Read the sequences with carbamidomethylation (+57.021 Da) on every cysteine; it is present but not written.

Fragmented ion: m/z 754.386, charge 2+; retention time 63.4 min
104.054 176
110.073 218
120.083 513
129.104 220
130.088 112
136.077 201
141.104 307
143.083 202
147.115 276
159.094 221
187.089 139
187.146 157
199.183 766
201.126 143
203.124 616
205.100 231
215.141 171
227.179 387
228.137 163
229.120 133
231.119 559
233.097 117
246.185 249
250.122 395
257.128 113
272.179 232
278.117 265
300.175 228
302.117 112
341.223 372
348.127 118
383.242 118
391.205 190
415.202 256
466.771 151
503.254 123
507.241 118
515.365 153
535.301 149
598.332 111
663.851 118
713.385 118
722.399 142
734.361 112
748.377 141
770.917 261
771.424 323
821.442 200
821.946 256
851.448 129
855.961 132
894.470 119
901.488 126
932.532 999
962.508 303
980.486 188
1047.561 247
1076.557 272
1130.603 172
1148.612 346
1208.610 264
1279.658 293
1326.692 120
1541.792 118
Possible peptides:
#1 LWDIEMMSIELK 90%
PTMs: none; Formula: C68H110N14O20S2; Calculated monoisotopic mass: 1506.7462 Da; Explained intensity: 17%; Backbone bonds with an ion: 5 of 11; Neutral mass: 1506.757 Da
Explained peaks: 104.054 immonium M; 129.104 y1-H2O; 130.088 y1-NH3; 147.115 y1; 159.094 immonium W; 272.179 a2; 300.175 b2; 415.202 b3; 851.448 y7; 980.486 y8; 1076.557 y9-NH3; 1208.610 y10
Probable second peptide in the scan: MVMTDPIADFLTR, charge 2, m/z 755.38; its peaks: 231.119 b2; 932.532 y8; 1047.561 y9; 1148.612 y10; 1279.658 y11

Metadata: Five meat-spoiling bacteria (Brochothrix thermosphacta and four lactic acid bacteria of the genera Carnobacterium and Leuconostoc) were grown in a meat simulation medium under constant aeration with air, 100% N2, 30% CO2/70% O2 or 30% CO2/70% N2. The study asks how oxygen and carbon dioxide reshape each species' proteome, using label-free quantitative proteomics of exponential-phase cells from triplicate cultures. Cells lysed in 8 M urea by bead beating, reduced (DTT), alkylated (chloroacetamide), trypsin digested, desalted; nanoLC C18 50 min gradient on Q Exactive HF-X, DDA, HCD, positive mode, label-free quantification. The sample was digested using trypsin. Peptides were fragmented with HCD and the spectra were recorded on Q Exactive HF-X.